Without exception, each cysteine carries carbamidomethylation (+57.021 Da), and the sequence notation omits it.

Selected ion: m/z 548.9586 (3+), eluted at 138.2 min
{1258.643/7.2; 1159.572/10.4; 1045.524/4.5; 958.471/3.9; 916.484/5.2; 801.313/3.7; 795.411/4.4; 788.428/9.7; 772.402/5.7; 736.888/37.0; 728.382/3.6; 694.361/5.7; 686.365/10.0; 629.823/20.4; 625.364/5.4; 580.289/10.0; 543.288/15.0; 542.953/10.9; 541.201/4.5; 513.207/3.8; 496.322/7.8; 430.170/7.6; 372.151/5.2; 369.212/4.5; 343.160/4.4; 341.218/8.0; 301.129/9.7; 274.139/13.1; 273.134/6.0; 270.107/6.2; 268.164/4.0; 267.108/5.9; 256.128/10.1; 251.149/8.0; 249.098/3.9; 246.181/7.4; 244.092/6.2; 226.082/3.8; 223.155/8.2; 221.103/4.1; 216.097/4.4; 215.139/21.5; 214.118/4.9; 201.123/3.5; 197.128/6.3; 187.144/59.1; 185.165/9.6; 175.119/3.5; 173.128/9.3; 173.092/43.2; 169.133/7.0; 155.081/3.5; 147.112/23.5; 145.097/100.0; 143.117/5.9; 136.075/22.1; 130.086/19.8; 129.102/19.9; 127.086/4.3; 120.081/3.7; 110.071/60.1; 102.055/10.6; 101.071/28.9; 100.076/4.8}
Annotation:
y1	147.112
y2	246.181
y4	496.322
y5	625.364
y6	788.428
y7	916.484
y8	1045.524
y9	1159.572
y9²⁺	580.289
y10	1258.643
y10²⁺	629.823
y11²⁺	686.365
y12²⁺	736.888
y13²⁺	772.402
b2	173.092
b3	274.139
y1-H2O	129.102
y1-NH3	130.086
y12-NH3²⁺	728.382
b2-H2O	155.081
b3-H2O	256.128
b4-H2O	369.212
a2	145.097
precursor-H2O³⁺	542.953
int(TI-CO)	187.144
int(TI-H2O)	197.128
int(VN)	214.118
int(TI)	215.139
int(NE-CO)	216.097
int(HI-CO)	223.155
int(NE-H2O)	226.082
int(NE)	244.092
int(EH-H2O)	249.098
int(HI)	251.149
int(EH)	267.108
int(VNE)	343.160
int(NEQ)	372.151
int(YEH)	430.170
Imm-Q	101.071
Imm-E	102.055
Imm-H	110.071
Imm-Y	136.075
precursor-H2O³⁺ isotope	543.288
Possible peptides:
- TATIVNEQYEHIVK (confidence 0.99)
Chemical formula: C73H117N19O24
Monoisotopic mass: 1643.8519 Da
Error: +1.3 ppm
Explained intensity: 85%
Backbone bonds with an ion: 12 of 13

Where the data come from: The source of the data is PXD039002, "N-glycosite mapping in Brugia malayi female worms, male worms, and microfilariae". Sample from Brugia malayi. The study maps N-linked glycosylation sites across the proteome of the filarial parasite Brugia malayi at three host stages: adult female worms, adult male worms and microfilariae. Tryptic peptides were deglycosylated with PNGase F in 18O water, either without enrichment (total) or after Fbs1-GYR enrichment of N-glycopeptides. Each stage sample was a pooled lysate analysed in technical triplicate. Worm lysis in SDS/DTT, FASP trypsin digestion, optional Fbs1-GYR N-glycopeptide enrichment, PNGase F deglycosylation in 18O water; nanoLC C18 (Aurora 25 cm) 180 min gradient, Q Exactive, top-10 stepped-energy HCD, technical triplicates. Sample details: material: whole worms; time: adult male; treatment: PNGase F deglycosylation in 18O water; extract: total tryptic peptides (no enrichment). Digestion: trypsin. The instrument was Q Exactive.